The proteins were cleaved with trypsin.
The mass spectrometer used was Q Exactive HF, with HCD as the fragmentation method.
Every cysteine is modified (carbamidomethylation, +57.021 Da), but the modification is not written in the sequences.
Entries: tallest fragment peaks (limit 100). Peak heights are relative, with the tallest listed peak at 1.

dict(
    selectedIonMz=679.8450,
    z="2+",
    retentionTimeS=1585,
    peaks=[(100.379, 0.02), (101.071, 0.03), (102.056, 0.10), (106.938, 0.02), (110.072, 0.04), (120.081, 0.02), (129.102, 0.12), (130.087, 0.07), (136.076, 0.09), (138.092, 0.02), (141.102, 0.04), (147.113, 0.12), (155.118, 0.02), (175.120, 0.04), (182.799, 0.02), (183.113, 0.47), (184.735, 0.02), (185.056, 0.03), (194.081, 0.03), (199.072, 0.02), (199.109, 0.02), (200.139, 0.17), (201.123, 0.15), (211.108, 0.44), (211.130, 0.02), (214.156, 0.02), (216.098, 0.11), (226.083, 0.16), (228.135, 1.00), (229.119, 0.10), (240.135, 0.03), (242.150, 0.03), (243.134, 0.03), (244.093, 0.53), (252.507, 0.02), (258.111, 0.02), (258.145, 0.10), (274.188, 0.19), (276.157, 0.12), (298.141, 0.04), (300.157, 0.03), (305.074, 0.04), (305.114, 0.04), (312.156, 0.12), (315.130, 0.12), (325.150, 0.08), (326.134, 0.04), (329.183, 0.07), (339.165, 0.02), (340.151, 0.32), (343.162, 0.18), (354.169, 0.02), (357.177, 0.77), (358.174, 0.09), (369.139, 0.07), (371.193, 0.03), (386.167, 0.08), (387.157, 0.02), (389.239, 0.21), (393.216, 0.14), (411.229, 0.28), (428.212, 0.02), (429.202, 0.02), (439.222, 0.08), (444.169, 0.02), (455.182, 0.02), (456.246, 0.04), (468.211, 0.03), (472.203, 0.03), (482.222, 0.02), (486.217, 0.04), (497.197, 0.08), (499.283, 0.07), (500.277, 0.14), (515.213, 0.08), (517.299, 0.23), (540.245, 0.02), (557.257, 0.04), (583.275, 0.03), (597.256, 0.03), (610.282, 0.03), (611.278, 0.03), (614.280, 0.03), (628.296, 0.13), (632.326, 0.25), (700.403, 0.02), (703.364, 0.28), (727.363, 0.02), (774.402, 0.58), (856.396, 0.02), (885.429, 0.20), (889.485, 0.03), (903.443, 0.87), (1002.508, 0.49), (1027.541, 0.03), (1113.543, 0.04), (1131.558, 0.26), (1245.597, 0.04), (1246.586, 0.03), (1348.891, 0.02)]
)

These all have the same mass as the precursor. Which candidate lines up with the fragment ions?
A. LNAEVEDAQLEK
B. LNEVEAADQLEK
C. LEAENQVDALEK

Best fit: B
b and y ions matched: 9 for A, 15 for B and 6 for C.

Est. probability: 99%
Peaks accounted for: 228.135 (b2), 903.443 (y8), 357.177 (b3), 774.402 (y7), 244.093 (internal NE), 1002.508 (y9), 211.108 (b2-NH3), 340.151 (b3-NH3), 703.364 (y6), 1131.558 (y10), 632.326 (y5), 517.299 (y4), 389.239 (y3), 885.429 (y8-H2O), 343.162 (internal NEV), 200.139 (a2), 226.083 (internal NE-H2O), 201.123 (internal EV-CO), 500.277 (y4-NH3), 315.130 (internal ADQ), 129.102 (y1-H2O), 147.113 (y1), 276.157 (y2), 216.098 (internal NE-CO), 258.145 (y2-H2O), 102.056 (imm(E)), 229.119 (internal EV), 386.167 (internal AADQ), 325.150 (internal NEV-H2O), 439.222 (b4-NH3), 130.087 (y1-NH3), 499.283 (y4-H2O), 329.183 (a3), 1113.543 (y10-H2O), 456.246 (b4), 1245.597 (y11), 486.217 (internal DQLE), 242.150 (internal QL), 371.193 (internal QLE), 472.203 (internal NEVE), 243.134 (internal LE), 101.071 (imm(Q)), 300.157 (internal VEA), 727.363 (b7), 428.212 (internal ADQL), 339.165 (b3-H2O), 429.202 (internal EVEA), 214.156 (internal QL-CO)